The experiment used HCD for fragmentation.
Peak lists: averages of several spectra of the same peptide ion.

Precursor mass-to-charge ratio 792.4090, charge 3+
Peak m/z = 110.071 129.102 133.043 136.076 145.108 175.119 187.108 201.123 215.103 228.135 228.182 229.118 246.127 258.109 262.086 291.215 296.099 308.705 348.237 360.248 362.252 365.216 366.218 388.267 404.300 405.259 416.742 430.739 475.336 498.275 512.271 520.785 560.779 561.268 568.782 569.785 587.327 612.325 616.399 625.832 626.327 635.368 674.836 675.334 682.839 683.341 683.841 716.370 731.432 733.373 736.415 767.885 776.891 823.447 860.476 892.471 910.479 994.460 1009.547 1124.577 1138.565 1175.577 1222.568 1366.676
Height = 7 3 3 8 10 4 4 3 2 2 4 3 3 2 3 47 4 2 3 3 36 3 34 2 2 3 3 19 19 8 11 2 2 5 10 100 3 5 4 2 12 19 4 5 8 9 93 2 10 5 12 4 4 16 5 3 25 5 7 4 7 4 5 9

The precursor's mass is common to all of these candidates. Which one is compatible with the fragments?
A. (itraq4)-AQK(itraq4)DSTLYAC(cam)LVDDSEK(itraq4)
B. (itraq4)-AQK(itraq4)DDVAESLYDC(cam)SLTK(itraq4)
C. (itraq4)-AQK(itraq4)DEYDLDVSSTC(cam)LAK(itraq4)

(C)

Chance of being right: 0.99
Peak identities:
| m/z | ion |
|---|---|
| 569.785 | b7 2+ |
| 683.841 | b9 2+ |
| 291.215 | y1 |
| 362.252 | y2 |
| 366.218 | b4 2+ |
| 910.479 | y7 |
| 635.368 | y4 |
| 475.336 | y3 |
| 430.739 | b5 2+ |
| 823.447 | y6 |
| 626.327 | b8 2+ |
| 736.415 | y5 |
| 512.271 | b6 2+ |
| 145.108 | tag ion |
| 731.432 | b4 |
| 1366.676 | b9 |
| 136.076 | immonium Y |
| 1138.565 | b7 |
| 1009.547 | y8 |
| 561.268 | b7-NH3 2+ |
| 733.373 | b10 2+ |
| 675.334 | b9-NH3 2+ |
| 860.476 | b5 |
| 1124.577 | y9 |
| 674.836 | b9-H2O 2+ |
| 767.885 | b11-H2O 2+ |
| 776.891 | b11 2+ |
| 616.399 | b3 |
| 187.108 | VS internal |
| 201.123 | DL-CO internal |
| 133.043 | immonium C(cam) |
| 262.086 | TC(cam) internal |
| 229.118 | DL internal |
| 892.471 | y7-H2O |
| 560.779 | b7-H2O 2+ |
| 308.705 | b3 2+ |
| 215.103 | DV internal |